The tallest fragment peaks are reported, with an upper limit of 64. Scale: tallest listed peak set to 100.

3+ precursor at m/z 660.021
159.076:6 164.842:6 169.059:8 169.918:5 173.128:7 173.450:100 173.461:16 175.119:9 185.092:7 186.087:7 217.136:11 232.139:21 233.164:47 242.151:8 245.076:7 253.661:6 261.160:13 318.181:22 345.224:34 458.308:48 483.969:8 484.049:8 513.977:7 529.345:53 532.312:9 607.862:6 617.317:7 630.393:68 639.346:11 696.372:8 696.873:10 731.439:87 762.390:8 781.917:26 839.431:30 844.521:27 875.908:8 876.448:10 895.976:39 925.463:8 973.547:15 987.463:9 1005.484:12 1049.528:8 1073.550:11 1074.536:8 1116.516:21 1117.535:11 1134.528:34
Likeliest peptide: FIGLTGATDEELTTALIGR
Confidence: firm, 99%
Next best: none
PTMs: none
Molecular formula: C87H144N22O30
Backbone bonds with an ion: 13 of 18
Protein match: NADPH-dependent butanol dehydrogenase (adh, C0D5Y6)
Protein positions: 349-367
Protein's organism: [Clostridium] asparagiforme
Order not shown by the fragments: F1-I2, L4-T5, G6-D9
Matched peaks:
| m/z | ion |
|---|---|
| 175.12 | y1 +R |
| 232.14 | y2 +G |
| 345.22 | y3 +I |
| 458.31 | y4 +L |
| 529.35 | y5 +A |
| 630.39 | y6 +T |
| 731.44 | y7 +T |
| 844.52 | y8 +L |
| 261.16 | b2 +FI |
| 318.18 | b3 +G |
| 532.31 | b5 +LT |
| 876.45 | b9 |
| 1005.48 | b10 +E |
| 1134.53 | b11 +E |
| 1116.52 | b11-H2O |
| 233.16 | a2 |
| 159.08 | internal TG |
| 245.08 | internal DE |

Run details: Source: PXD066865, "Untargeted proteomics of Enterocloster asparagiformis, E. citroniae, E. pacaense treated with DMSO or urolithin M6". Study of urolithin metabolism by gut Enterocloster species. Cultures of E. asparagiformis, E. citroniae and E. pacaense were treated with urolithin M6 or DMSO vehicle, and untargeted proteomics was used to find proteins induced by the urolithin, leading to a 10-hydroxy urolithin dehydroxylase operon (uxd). Experimental condition: material: cell lysate; treatment: vehicle (DMSO); time: 4 h. Proteins were subjected to digestion with trypsin. Mass spectrometer: Orbitrap Fusion.